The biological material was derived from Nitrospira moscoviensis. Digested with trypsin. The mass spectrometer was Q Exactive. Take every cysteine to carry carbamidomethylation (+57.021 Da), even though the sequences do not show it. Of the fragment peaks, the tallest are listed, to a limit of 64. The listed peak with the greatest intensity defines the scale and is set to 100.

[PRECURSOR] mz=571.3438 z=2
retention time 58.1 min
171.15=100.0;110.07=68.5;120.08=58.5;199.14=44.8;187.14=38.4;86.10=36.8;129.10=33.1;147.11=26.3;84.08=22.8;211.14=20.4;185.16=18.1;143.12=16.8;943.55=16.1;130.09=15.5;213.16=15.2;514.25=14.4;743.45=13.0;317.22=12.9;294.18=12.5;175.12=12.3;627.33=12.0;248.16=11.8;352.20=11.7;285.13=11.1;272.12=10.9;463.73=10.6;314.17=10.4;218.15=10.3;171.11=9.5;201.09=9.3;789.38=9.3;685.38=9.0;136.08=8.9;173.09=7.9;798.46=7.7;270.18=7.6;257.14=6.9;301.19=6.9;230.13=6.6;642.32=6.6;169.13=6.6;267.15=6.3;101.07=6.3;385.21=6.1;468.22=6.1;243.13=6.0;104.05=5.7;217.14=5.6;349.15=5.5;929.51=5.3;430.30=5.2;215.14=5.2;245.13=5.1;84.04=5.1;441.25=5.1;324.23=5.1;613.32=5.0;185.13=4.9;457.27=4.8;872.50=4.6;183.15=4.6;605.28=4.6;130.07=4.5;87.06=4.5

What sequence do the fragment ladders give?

Neutral mass 1140.673 Da (precursor m/z 571.3438, 2+).

Stepping through the y ions from the C-terminus, beginning from water plus a proton (19.018):
y1 147.11: +128.09 = K
y2 218.15: +71.04 = A
y3 317.22: +99.07 = V
y4 430.30: +113.08 = L/I
y ion 872.50: +442.20 = residues not identified by this step
y ion 943.55: +71.05 = A
The last y ion falls 198.13 short of MH+, which corresponds to maybe V + V

Start at 1.007 (a proton) and follow the b series from the N-terminus:
b2 199.14: +198.13 = maybe V + V
b3 270.18: +71.04 = A

The steps fix {198.13}A{442.20}LVAK, where a mass stands for residues that they leave open. Any L could be I.

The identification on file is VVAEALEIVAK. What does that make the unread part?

Gap 198.13 -> VV (198.137)
Gap 442.20 -> EALE (442.206)
The whole peptide comes to 1140.675 Da, against 1140.673 measured.

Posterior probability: 99%
Fragment matches:
- 84.04: E-H2O immonium
- 84.08: K-NH3 immonium
- 86.10: L/I immonium
- 129.10: y1-H2O
- 130.09: y1-NH3
- 147.11: y1
- 171.15: a2
- 199.14: b2
- 218.15: y2
- 270.18: b3
- 272.12: internal AEA
- 314.17: internal EAL
- 317.22: y3
- 385.21: internal AEAL
- 430.30: y4
- 872.50: y8
- 943.55: y9